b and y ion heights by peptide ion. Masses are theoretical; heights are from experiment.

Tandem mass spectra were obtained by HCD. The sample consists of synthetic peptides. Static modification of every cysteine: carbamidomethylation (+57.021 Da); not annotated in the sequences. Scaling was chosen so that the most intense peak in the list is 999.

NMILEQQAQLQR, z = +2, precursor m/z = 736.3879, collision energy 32
175.119	193	y1
246.091	999	b2
303.178	161	y2
359.175	900	b3
416.262	204	y3
436.241	18	y7²⁺
472.259	77	b4
500.762	5	y8²⁺
544.320	195	y4
557.304	13	y9²⁺
601.301	33	b5
613.846	14	y10²⁺
615.357	323	y5
679.366	5	y11²⁺
729.360	16	b6
743.416	282	y6
857.419	14	b7
871.474	450	y7
928.456	14	b8
1000.517	671	y8
1056.514	6	b9
1113.601	986	y9
1169.598	3	b10
1226.685	272	y10

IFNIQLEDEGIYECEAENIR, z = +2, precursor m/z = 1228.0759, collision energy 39
175.119	534	y1
261.160	717	b2
288.203	75	y2
375.203	999	b3
402.246	311	y3
488.287	154	b4
531.289	185	y4
602.326	358	y5
731.368	61	y6
891.399	418	y7
1020.441	256	y8
1183.505	598	y9
1296.589	59	y10
1353.610	450	y11
1482.653	375	y12
1597.680	196	y13
1726.722	138	y14
1839.807	63	y15

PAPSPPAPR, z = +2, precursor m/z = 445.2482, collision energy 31
169.097	201	b2
175.119	10	y1
220.634	15	y4²⁺
266.150	15	b3
269.161	999	y5²⁺
272.172	11	y2
312.677	29	y6²⁺
343.209	11	y3
353.182	22	b4
361.203	356	y7²⁺
396.722	29	y8²⁺
440.262	157	y4
450.235	9	b5
537.314	401	y5
624.346	174	y6
721.399	616	y7
792.436	87	y8

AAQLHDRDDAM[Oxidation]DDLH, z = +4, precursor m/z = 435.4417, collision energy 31
143.081	105	b2
156.077	999	y1
269.161	315	y2
271.140	32	b3
323.629	10	y5²⁺
341.493	27	b9³⁺
384.188	63	y3
396.709	81	b7²⁺
452.514	103	y11³⁺
454.223	13	b8²⁺
490.209	43	y12³⁺
490.869	14	b13³⁺
499.215	116	y4
511.736	227	b9²⁺
532.895	31	y13³⁺
547.255	160	b10²⁺
552.225	26	y9²⁺
556.574	148	y14³⁺
609.738	87	y10²⁺
678.268	174	y11²⁺
717.287	28	y6
734.810	113	y12²⁺
735.799	42	b13²⁺

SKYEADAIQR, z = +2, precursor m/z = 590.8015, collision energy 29
175.119	41	y1
216.134	379	b2
303.178	29	y2
379.198	133	b3
416.262	31	y3
483.238	16	y8²⁺
487.299	158	y4
508.240	42	b4
547.285	108	y9²⁺
579.277	21	b5
602.326	129	y5
673.363	270	y6
694.304	24	b6
765.341	12	b7
802.405	408	y7
878.425	14	b8
965.469	999	y8
1006.484	4	b9

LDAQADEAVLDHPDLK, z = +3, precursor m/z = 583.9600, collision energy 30
147.113	521	y1
229.118	999	b2
260.197	751	y2
300.155	288	b3
419.227	84	y7²⁺
428.214	97	b4
472.277	415	y4
504.280	150	y9²⁺
568.801	81	y10²⁺
609.336	441	y5
626.314	281	y11²⁺
661.833	736	y12²⁺
688.328	93	b13²⁺
724.362	439	y6
725.862	207	y13²⁺
761.381	539	y14²⁺
818.894	517	y15²⁺
837.446	643	y7
936.515	344	y8
1007.552	227	y9
1251.622	151	y11
1322.659	186	y12

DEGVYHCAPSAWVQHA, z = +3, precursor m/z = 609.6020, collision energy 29
227.114	765	y2
245.077	999	b2
302.098	555	b3
320.664	132	y5²⁺
355.172	412	y3
356.182	86	y6²⁺
401.167	135	b4
448.225	668	y8²⁺
454.241	660	y4
632.288	373	y11²⁺
640.320	653	y5
711.357	412	y6
713.820	391	y12²⁺
791.865	969	y14²⁺
798.389	364	y7
861.320	153	b7
895.442	656	y8
932.357	575	b8
966.479	119	y9
1126.510	196	y10
1187.479	141	b11

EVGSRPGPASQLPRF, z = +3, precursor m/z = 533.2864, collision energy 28
166.086	34	y1
210.124	36	y3²⁺
229.118	54	b2
266.666	15	y4²⁺
322.187	20	y2
330.695	11	y5²⁺
342.177	5	b7²⁺
374.211	31	y6²⁺
419.240	422	y3
458.256	47	y8²⁺
529.273	7	b5
532.324	241	y4
535.293	63	y10²⁺
613.344	38	y11²⁺
656.860	43	y12²⁺
660.383	135	y5
683.347	7	b7
685.370	999	y13²⁺
716.886	8	b14²⁺
734.905	38	y14²⁺
747.415	168	y6
818.452	56	y7
851.437	7	b9
915.505	6	y8
938.469	3	b10
972.526	5	y9
1066.528	3	b11
1069.579	8	y10

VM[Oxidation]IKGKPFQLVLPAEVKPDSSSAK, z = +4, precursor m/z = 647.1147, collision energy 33
147.113	93	y1
218.150	39	y2
247.111	261	b2
305.182	31	y3
337.207	3	b6²⁺
346.167	89	y7²⁺
360.195	61	b3
385.733	8	b7²⁺
392.214	19	y4
405.879	19	y12³⁺
410.214	110	y8²⁺
443.573	7	y13³⁺
459.267	21	b8²⁺
459.748	64	y9²⁺
479.246	132	y5
488.290	18	b4
514.291	4	y15³⁺
523.297	35	b9²⁺
524.269	15	y10²⁺
545.312	13	b5
559.788	25	y11²⁺
579.839	104	b10²⁺
594.273	45	y6
608.314	470	y12²⁺
629.373	136	b11²⁺
632.378	4	b17³⁺
638.351	49	y18³⁺
664.729	6	b18³⁺
664.856	162	y13²⁺
685.915	216	b12²⁺
691.326	999	y7
700.056	43	y20³⁺
703.071	9	b19³⁺
714.391	82	y14²⁺
734.441	13	b13²⁺
742.755	65	y21³⁺
769.960	62	b14²⁺
770.459	62	b7
770.933	83	y15²⁺
780.449	68	y22³⁺
819.421	130	y8
834.481	97	b15²⁺
884.016	28	b16²⁺
908.496	6	y17²⁺
917.528	13	b8
918.489	52	y9
957.023	23	y18²⁺
996.589	5	b18²⁺
1045.586	7	b9
1047.532	21	y10
1049.581	10	y20²⁺
1118.569	25	y11
1158.670	11	b10
1215.622	108	y12
1257.739	19	b11
1328.706	17	y13
1370.823	40	b12
1427.774	5	y14

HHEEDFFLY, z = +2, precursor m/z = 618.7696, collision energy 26
182.081	212	y1
275.125	31	b2
295.165	225	y2
324.622	10	b5²⁺
398.156	89	b6²⁺
404.168	8	b3
442.234	9	y3
471.691	197	b7²⁺
528.233	85	b8²⁺
533.210	10	b4
648.237	57	b5
795.306	457	b6
942.374	999	b7
1055.458	252	b8

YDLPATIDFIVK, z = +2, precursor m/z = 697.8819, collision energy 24
147.113	18	y1
246.181	21	y2
279.098	408	b2
359.265	9	y3
392.182	196	b3
453.768	2	y8²⁺
489.234	19	b4
502.295	895	y9²⁺
506.334	29	y4
558.837	420	y10²⁺
560.271	16	b5
616.350	1	y11²⁺
621.361	46	y5
661.319	9	b6
734.445	57	y6
774.403	5	b7
835.492	106	y7
889.430	3	b8
906.529	128	y8
1003.582	999	y9
1036.499	3	b9
1116.666	63	y10
1149.583	3	b10
1231.693	30	y11
1248.651	3	b11